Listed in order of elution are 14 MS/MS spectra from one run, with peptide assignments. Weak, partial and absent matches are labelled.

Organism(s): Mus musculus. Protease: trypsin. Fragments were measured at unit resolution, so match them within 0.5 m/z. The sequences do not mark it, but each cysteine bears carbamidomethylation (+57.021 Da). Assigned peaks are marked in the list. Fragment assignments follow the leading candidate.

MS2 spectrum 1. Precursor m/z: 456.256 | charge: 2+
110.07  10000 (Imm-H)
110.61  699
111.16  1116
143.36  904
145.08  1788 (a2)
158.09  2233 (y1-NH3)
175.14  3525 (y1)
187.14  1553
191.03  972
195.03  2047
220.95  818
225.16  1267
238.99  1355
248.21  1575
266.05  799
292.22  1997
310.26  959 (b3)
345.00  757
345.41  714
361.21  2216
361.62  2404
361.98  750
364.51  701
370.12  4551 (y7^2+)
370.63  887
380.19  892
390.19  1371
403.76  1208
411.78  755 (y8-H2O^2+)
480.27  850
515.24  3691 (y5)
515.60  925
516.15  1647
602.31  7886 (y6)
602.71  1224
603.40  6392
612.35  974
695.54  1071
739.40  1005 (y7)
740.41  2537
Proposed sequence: ATHSGLGLR, 80%

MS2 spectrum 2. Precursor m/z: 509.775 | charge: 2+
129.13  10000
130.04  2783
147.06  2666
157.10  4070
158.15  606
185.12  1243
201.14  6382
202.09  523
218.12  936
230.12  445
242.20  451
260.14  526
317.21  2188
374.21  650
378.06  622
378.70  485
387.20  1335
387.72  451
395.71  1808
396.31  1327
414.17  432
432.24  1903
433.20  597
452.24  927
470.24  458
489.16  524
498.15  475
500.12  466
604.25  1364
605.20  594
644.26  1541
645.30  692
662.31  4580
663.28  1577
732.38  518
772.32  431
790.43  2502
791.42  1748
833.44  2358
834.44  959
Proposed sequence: not identified

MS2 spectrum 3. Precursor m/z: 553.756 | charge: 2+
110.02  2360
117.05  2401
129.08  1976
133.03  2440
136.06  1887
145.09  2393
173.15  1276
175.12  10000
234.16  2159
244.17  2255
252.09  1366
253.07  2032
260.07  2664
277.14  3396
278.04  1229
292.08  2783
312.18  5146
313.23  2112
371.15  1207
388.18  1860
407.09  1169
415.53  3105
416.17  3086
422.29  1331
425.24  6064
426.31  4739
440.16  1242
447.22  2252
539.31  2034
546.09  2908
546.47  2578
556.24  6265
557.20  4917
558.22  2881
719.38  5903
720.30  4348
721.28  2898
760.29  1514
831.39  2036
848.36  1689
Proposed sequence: unknown

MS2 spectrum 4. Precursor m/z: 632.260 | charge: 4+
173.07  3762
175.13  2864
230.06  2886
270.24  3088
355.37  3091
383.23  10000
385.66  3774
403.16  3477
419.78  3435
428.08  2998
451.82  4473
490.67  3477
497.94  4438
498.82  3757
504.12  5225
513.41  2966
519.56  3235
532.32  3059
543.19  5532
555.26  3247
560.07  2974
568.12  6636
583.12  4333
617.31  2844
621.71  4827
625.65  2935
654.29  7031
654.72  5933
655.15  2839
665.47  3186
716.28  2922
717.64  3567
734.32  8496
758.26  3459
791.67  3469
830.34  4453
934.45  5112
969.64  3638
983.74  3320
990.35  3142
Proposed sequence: no peptide assigned

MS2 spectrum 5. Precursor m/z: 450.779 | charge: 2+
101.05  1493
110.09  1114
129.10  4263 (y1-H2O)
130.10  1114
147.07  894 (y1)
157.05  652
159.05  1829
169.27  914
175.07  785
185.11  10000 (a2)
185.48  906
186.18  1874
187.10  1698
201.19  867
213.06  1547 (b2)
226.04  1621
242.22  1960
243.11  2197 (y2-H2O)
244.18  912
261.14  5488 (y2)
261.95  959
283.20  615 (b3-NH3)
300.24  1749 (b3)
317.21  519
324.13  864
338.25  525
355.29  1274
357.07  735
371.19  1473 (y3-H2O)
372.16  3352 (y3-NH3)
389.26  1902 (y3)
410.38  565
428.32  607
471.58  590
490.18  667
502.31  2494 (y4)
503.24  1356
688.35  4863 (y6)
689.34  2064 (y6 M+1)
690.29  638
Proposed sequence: LVSVLQNK, 95%
Mods: none
Matched intensity: 61%
Bond coverage: 6 of 7
Order taken from the database: L1-V2

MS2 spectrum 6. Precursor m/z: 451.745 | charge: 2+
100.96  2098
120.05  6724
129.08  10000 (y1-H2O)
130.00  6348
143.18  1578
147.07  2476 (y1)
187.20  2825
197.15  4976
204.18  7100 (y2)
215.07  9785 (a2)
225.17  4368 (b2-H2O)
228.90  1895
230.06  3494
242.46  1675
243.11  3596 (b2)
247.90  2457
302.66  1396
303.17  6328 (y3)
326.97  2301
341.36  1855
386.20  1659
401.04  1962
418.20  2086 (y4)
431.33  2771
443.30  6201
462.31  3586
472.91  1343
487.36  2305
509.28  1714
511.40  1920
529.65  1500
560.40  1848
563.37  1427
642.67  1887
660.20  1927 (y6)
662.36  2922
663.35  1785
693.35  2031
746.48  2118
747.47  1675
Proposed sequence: IEELDVGK, 90%
Mods: none
Matched intensity: 37%
Bond coverage: 5 of 7
Order taken from the database: I1-E2, E3-L4

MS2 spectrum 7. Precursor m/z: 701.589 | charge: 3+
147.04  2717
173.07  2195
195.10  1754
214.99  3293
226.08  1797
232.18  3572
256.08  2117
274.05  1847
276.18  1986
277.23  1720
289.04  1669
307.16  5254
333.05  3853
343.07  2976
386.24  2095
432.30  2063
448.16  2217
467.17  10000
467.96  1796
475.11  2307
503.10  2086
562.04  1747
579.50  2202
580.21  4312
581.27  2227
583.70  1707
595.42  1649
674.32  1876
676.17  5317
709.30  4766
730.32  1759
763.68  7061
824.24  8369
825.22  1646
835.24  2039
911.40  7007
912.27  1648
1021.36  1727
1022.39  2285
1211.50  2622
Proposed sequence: none found

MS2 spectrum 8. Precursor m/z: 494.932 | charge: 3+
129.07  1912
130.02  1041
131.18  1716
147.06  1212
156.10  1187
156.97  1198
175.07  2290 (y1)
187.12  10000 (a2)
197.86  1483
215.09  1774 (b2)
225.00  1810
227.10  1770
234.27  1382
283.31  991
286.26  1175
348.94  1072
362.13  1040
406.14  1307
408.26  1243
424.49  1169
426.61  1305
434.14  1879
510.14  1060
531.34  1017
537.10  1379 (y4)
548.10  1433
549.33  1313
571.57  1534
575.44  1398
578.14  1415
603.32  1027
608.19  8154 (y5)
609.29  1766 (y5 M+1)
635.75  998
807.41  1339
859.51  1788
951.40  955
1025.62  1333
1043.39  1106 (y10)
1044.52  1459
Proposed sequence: TLPQGAGHLAFSQR, 80%

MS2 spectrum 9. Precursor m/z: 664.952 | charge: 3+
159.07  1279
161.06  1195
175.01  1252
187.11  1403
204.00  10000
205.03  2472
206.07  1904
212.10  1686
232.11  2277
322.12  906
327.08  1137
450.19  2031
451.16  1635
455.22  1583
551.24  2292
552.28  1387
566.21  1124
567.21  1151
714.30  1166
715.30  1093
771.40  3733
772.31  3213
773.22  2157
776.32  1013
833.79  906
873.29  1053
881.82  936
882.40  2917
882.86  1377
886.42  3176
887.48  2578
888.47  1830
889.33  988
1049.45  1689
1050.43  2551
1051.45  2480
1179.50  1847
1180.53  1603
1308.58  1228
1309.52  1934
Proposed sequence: no reliable match

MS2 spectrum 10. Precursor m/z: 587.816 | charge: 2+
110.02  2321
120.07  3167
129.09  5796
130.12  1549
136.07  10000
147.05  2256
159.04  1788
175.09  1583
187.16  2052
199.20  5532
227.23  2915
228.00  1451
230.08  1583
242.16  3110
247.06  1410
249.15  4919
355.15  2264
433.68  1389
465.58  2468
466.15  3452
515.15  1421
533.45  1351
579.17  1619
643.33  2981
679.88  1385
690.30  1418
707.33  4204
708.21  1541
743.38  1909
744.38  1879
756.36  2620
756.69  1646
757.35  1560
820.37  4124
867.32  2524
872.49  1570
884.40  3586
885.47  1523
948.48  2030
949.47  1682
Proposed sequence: no reliable match

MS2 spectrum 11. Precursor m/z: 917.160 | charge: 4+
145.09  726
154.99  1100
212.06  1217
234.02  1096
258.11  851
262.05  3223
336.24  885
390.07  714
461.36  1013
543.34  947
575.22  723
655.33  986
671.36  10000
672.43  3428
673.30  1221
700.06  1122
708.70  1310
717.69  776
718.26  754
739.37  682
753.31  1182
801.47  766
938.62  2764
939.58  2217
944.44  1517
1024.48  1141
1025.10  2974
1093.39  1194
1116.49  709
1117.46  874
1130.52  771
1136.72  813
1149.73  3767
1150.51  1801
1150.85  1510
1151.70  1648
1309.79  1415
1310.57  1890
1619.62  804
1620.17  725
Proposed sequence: unassigned

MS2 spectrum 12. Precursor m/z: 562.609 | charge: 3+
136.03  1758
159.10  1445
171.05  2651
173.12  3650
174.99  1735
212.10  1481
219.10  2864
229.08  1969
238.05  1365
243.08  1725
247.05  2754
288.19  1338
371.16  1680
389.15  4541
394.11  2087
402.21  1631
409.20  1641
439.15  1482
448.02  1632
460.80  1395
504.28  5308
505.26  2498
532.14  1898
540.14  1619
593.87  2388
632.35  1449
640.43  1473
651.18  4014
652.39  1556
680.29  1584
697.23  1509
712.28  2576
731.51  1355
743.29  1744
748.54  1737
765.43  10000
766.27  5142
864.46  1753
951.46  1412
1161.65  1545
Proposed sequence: not identified

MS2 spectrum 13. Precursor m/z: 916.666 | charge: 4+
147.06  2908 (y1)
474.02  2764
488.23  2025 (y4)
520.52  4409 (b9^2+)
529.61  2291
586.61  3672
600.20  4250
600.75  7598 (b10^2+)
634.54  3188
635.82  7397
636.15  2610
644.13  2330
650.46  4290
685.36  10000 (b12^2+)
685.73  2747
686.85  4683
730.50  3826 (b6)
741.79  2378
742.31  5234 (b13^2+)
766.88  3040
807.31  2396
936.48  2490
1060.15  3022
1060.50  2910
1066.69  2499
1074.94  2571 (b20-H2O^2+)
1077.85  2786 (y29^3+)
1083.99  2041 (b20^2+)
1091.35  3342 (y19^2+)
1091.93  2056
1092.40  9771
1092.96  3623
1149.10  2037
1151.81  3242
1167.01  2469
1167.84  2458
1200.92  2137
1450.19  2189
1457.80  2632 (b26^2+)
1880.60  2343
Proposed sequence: ERFPSLHGDCVALPNGDDGECRGNLFM[+15.9949]DINNK, 90%
Mods: oxidation on M27
Matched intensity: 35%
Bond coverage: 10 of 31
Order taken from the database: E1-F3, P4-L6, H7-D9, V11-A12, P14-E20, C21-F26, M27-D28, I29-N31

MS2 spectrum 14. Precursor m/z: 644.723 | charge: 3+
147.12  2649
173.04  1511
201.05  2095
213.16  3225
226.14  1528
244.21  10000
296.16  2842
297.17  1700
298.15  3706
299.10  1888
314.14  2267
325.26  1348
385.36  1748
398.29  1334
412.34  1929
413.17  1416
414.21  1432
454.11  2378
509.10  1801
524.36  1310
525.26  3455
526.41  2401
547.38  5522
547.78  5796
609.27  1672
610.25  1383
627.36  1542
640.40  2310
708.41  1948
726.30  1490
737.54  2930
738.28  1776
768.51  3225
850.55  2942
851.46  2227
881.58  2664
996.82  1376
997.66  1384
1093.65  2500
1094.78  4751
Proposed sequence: unknown